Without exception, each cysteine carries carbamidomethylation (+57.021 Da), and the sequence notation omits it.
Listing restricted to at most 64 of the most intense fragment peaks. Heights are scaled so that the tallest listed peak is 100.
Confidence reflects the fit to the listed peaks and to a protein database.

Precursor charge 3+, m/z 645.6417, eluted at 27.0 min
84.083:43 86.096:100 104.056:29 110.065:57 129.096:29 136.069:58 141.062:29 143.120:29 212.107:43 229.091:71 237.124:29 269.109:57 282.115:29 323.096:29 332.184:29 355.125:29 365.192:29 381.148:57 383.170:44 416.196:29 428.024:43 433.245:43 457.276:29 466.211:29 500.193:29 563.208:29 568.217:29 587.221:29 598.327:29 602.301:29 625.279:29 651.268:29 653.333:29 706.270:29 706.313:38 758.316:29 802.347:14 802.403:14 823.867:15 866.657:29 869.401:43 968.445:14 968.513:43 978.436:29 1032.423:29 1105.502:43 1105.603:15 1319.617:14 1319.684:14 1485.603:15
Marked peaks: imm. L/I 86.096; y1-H2O 129.096; y3 332.184; y4-NH3 416.196; y7 706.313; b15++ 802.347; y15-NH3++ 823.867; y8 869.401; y9 968.445; y10 1105.502; b14-NH3 1485.603
Hits: {"LGTQANNMHVYSDATGQK": "90%"}
Calculated monoisotopic mass: 1933.8952 Da
Backbone bonds with an ion: 5 of 17
Order not shown by the fragments: L1-M8, S12-T15, G16-K18

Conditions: Phosphoproteomic-style LC-MS/MS runs of what is probably Klebsiella pneumoniae, with peptides enriched by hydroxy acid-modified metal oxide chromatography (HAMMOC). Runs include enriched samples, a precipitate fraction and a magA-labelled sample set, each in duplicate. Phosphopeptide enrichment by HAMMOC (hydroxy acid-modified metal oxide chromatography) followed by LC-MS/MS; some runs analyse a precipitate fraction. enzyme=trypsin.